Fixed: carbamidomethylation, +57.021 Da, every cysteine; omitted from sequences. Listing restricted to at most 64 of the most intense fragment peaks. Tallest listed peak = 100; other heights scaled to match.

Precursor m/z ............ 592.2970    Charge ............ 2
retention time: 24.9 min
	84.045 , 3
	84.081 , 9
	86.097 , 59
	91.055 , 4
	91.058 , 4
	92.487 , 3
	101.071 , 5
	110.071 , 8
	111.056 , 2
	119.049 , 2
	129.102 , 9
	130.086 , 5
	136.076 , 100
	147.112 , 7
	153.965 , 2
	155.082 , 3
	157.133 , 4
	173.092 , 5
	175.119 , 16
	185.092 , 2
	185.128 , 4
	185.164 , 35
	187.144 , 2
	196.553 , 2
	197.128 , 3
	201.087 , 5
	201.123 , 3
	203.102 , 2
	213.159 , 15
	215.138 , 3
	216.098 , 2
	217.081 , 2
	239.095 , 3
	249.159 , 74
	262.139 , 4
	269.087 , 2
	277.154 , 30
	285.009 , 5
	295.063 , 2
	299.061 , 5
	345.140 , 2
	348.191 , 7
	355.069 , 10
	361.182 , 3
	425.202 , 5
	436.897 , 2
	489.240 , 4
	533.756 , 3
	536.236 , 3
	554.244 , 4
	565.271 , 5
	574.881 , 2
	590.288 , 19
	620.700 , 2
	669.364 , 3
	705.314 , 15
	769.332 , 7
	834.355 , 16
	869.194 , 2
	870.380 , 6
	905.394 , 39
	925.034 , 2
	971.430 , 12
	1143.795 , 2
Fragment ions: y1 147.112; y2 262.139; y3 425.202; y4 554.244; y6 769.332; y7 870.380; y8 971.430; b2 213.159; y1-H2O 129.102; y1-NH3 130.086; y4-H2O 536.236; y9-H2O(2+) 533.756; a2 185.164; int TT-H2O 185.092; int LT-CO 187.144; int LT-H2O 197.128; int TT 203.102; int LT 215.138; int SQ 216.098; int SQE 345.140; imm(E-H2O) 84.045; imm(K-NH3) 84.081; imm(L/I) 86.097; imm(Q) 101.071; imm(Y) 136.076
Potential peptides:
* VLTTSQEYDK | 0.99
Modifications: none; Formula: C51H82N12O20; Explained intensity: 49%; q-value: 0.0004; Protein match: Cyclin-G-associated kinase (GAK, A0A671WF67); Precursor neutral mass: 1182.579 Da; Order not fixed by the main ion series: V1-L2, S5-Q6
Probable co-eluting peptide: YLAEDTQADR (2+, m/z 591.28): y1 175.119; b2 277.154; b3 348.191; y3 361.182; y4 489.240; y5 590.288; y6 705.314; y7 834.355; y8 905.394

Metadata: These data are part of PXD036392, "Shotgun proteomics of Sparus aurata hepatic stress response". Taxon: Sparus aurata. Experimental condition: material: liver; trial: net handling; time: 45 days. The proteins were cleaved with trypsin. MS used: Q Exactive.